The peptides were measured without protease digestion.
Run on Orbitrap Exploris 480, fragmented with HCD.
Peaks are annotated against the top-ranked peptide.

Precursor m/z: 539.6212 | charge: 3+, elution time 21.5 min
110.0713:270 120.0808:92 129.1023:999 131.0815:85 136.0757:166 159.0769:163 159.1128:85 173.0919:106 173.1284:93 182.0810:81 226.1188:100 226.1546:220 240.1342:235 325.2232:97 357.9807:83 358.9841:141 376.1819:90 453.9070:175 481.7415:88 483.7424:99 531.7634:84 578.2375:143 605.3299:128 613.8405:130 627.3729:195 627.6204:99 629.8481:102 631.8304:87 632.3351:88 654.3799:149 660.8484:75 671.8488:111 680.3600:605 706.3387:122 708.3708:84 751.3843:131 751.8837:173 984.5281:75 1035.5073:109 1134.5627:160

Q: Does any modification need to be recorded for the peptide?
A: Nope.

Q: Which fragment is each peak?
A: y3 = 376.1819; y5 = 578.2375; y6 = 706.3387; y9 = 1035.5073; y10 = 1134.5627; y11^2+ = 631.8304; y12^2+ = 680.3600; y12^3+ = 453.9070; b2 = 159.0769; y12-NH3^2+ = 671.8488; b3-H2O = 240.1342; a2 = 131.0815; int(VPK) = 325.2232; int(PKVETV) = 654.3799; y11^2+ M+1 = 632.3351

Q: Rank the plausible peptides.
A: ASVPKVETVKSDNKD, 99%